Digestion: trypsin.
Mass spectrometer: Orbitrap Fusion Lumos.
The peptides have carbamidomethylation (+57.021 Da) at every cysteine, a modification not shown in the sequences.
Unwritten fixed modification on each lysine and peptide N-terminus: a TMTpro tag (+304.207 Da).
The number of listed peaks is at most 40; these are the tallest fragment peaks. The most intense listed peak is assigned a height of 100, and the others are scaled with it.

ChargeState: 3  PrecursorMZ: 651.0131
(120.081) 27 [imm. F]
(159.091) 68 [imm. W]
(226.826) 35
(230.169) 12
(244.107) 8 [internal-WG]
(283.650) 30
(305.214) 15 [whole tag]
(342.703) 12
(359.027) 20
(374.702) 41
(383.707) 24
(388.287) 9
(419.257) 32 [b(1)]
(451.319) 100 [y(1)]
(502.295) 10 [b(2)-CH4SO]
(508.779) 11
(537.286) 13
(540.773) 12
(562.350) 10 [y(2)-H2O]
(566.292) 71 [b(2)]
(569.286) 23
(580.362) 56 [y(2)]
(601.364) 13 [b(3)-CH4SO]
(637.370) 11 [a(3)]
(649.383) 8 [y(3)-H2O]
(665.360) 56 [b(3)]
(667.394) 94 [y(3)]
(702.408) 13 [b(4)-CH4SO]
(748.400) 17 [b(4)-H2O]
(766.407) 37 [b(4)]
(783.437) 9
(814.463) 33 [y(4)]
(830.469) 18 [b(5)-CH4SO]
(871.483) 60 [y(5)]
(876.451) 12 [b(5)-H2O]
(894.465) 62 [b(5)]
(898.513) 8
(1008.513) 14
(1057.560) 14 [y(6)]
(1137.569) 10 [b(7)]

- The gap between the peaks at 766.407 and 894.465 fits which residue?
  Gap 128.058: glutamine (Q), residue mass 128.059.

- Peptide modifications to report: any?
  Yes, the following: oxidation on M2.

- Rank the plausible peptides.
  NM[+15.9949]VTQWGFSEK (0.99)